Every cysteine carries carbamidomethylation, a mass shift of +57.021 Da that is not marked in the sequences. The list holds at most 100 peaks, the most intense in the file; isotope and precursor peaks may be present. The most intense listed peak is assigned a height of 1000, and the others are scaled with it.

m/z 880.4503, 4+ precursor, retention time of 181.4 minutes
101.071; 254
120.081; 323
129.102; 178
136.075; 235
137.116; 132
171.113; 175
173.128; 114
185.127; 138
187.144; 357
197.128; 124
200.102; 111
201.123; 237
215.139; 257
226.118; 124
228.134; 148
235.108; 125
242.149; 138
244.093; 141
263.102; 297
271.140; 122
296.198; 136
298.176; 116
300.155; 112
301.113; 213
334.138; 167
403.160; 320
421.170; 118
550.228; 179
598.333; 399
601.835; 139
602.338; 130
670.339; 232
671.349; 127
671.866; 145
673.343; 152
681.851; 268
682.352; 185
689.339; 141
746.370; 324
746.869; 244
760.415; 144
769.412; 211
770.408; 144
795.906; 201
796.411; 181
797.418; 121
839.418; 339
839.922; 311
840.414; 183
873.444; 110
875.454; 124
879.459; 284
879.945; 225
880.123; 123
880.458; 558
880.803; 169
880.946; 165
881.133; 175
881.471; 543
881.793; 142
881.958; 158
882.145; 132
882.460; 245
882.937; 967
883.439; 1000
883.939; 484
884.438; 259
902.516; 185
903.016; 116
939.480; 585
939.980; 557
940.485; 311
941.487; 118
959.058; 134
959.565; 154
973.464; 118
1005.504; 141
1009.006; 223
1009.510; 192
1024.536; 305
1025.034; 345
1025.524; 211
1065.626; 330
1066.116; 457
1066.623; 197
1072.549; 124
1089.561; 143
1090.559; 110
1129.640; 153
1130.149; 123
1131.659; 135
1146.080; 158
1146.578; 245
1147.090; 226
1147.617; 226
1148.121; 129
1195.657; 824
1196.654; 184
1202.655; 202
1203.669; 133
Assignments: 1202.655 is y12, 601.835 is y12(2+), 681.851 is y13(2+), 746.370 is y14(2+), 795.906 is y15(2+), 839.418 is y16(2+), 882.937 is y17(2+), 939.480 is y18(2+), 1024.536 is y20(2+), 1146.080 is y22(2+), 171.113 is b2, 300.155 is b3, 670.339 is b6, 769.412 is b7, 973.464 is b9, 673.343 is y13-NH3(2+), 228.134 is internal GLG, 271.140 is internal GVN, 301.113 is internal NEG, 101.071 is immonium Q, 120.081 is immonium F, 602.338 is y12(2+) M+1, 682.352 is y13(2+) M+1, 746.869 is y14(2+) M+1, 796.411 is y15(2+) M+1, 839.922 is y16(2+) M+1, 883.439 is y17(2+) M+1, 883.939 is y17(2+) M+2, 884.438 is y17(2+) M+3, 939.980 is y18(2+) M+1, 940.485 is y18(2+) M+2, 1025.034 is y20(2+) M+1, 1146.578 is y22(2+) M+1
Assignment: VAEQLEVGM(+15.99)VGVNEGLISSVECPFGGVKQSGLGR
Conf.: confident, 99%
Chemical formula: C150H248N42O51S2
Calculated monoisotopic mass: 3517.7545 Da
Mass error: +5.0 ppm
Matched intensity: 42%
Bonds covered: 14 of 33
Order not fixed by the main ion series: V1-A2, Q4-E6, G8-M9, V10-V12, N13-E14, G15-L16, P23-R34

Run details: The specimen is from Homo sapiens. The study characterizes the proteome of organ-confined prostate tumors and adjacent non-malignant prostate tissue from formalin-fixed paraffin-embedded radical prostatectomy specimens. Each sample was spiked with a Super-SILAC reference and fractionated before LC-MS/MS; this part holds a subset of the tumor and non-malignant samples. Conditions of this sample: material: prostate tissue (FFPE radical prostatectomy); extract: whole cell protein extract, SAX fractionated; method: Super-SILAC spike-in reference, Q Exactive. Digest: trypsin. The technique used to fragment the peptides was HCD.